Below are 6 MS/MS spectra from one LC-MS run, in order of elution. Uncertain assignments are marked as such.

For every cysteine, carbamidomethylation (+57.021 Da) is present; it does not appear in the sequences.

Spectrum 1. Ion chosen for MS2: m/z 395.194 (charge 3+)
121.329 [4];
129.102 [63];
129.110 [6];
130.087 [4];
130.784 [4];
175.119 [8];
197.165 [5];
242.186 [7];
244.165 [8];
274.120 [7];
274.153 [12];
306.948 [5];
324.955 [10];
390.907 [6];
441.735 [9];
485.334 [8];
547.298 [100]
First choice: unassigned

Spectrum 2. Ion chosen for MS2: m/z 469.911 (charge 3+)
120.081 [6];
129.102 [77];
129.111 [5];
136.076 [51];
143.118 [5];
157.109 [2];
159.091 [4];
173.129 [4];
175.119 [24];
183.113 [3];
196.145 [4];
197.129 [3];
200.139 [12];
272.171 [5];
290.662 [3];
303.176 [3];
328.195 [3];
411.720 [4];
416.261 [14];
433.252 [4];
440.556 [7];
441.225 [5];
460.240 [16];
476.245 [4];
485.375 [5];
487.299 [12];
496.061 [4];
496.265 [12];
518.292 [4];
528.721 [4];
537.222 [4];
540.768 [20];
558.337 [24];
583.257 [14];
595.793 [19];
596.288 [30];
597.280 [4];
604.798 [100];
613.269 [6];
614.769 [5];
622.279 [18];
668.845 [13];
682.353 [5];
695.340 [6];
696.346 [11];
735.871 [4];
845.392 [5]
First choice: AKQEELEAALQR with a sodium ion in place of a proton (+21.982 Da); the site is not settled (prob. 90%)
Organism: Homo sapiens
Assigned peaks: 157.11: y1-H2O; 175.12: y1; 183.11: b2-NH3; 200.14: b2; 303.18: y2; 328.20: b3; 416.26: y3; 476.25: y8++; 487.30: y4; 540.77: y9++; 558.34: y5; 595.79: y10-H2O++; 596.29: y10-NH3++; 604.80: y10++; 668.85: y11++

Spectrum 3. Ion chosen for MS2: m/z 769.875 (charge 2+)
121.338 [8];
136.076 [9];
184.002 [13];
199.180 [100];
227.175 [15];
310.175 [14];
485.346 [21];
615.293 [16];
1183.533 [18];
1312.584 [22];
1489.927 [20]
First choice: LLEGEDAHLTQYK + a sodium ion in place of a proton (+21.982 Da) (site open) (prob. 40%); or other (prob. 60%)
Assigned peaks: 136.08: imm(Y); 199.18: a2; 227.18: b2; 310.18: y2; 615.29: b11++; 1183.53: y10; 1312.58: y11

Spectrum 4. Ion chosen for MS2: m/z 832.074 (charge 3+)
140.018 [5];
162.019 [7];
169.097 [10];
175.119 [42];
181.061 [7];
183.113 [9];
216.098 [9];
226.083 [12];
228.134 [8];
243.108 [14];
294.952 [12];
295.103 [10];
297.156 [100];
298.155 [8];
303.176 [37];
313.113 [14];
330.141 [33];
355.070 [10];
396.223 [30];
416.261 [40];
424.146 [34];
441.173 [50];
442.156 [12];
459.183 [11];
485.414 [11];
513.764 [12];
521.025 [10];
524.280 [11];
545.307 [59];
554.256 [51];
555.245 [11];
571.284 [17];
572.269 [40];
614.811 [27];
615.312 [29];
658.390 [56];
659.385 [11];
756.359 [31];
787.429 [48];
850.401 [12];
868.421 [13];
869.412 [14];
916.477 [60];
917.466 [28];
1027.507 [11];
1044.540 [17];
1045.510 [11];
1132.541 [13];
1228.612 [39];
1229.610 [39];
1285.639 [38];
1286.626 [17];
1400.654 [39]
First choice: QNSQ(+0.98)LPAQVQNGPSQEELEIQR (prob. 55%); or QNSQLPAQVQN(+0.98)GPSQEELEIQR (prob. 25%); or Q(+0.98)NSQLPAQVQNGPSQEELEIQR (prob. 10%); or QN(+0.98)SQLPAQVQNGPSQEELEIQR (prob. 5%)
Organism: Homo sapiens
Assigned peaks (top candidate): 169.10: int. PA; 175.12: y1; 216.10: int. SQ; 226.08: b2-NH3; 228.13: int. QV; 243.11: b2; 297.16: int. PAQ; 303.18: y2; 313.11: b3-NH3; 330.14: b3; 396.22: int. PAQV; 416.26: y3; 441.17: b4-H2O; 442.16: b4-NH3; 459.18: b4; 513.76: y8-H2O++; 524.28: int. PAQVQ; 545.31: y4; 554.26: b5-H2O; 555.25: b5-NH3; 572.27: b5; 614.81: y10++; 615.31: y10++ M+1; 658.39: y5; 787.43: y6; 850.40: b8-H2O; 868.42: b8; 869.41: y15-NH3++; 916.48: y7; 1027.51: y8-NH3; 1044.54: y8; 1228.61: y10; 1229.61: y10 M+1; 1285.64: y11

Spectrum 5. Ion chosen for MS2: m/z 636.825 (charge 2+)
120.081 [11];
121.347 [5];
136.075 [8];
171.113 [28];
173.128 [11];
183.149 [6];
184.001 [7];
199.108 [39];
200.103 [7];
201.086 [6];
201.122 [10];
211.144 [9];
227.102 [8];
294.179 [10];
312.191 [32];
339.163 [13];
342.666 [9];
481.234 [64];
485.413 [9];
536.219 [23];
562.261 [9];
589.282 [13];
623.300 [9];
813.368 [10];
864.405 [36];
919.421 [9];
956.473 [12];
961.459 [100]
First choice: TPLPPELADVQA with a sodium ion in place of a proton (+21.982 Da) (unlocalised) (prob. 40%); or other (prob. 60%)
Assigned peaks: 171.11: a2; 183.15: int. PL-CO; 199.11: b2; 200.10: y2-H2O; 201.09: y2-NH3; 211.14: int. PL; 294.18: b3-H2O; 312.19: b3; 864.41: y8; 956.47: b9; 961.46: y9

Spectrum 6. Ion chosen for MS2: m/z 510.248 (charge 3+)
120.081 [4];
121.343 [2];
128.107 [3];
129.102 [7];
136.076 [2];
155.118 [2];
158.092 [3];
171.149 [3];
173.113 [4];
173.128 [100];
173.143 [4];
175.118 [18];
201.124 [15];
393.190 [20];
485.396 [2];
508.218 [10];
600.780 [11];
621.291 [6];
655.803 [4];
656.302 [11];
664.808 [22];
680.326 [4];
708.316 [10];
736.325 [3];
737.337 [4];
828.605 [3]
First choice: TVQSLEIDLDSMR and a sodium ion in place of a proton (+21.982 Da), position not fixed by the fragments (prob. 90%)
Organism: Homo sapiens
Assigned peaks: 158.09: y1-NH3; 173.13: a2; 175.12: y1; 201.12: b2; 393.19: y3; 508.22: y4; 600.78: y10++; 621.29: y5; 655.80: y11-H2O++; 656.30: y11-NH3++; 664.81: y11++; 680.33: b6; 736.33: y6

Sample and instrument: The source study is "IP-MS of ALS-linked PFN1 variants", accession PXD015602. Derived from Homo sapiens. Proteins were cut into peptides with trypsin. Instrument used: Q Exactive. Fragmentation used: HCD.